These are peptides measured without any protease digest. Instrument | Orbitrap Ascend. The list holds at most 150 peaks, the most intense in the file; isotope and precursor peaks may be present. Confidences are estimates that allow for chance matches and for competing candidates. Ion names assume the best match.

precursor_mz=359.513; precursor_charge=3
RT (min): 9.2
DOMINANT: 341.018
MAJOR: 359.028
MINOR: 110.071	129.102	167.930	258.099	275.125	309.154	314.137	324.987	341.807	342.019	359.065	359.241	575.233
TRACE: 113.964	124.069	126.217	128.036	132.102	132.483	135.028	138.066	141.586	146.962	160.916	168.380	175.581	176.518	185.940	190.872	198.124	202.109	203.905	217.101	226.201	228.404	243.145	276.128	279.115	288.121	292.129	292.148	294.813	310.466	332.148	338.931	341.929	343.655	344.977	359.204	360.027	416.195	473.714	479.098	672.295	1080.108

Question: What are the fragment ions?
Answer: 132.102 y1+ +L, 275.125 b2+ +HH, 138.066 b2++, 332.148 b3+ +G, 575.233 b5+ +EN, 288.121 b5++, 416.195 b7++ +KQ, 314.137 b3-H2O+, 279.115 b5-H2O++, 343.655 b6-NH3++, 110.071 imm H, 276.128 b2+ isotope

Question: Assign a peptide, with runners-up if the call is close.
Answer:
#1 HHGENKQNL	99%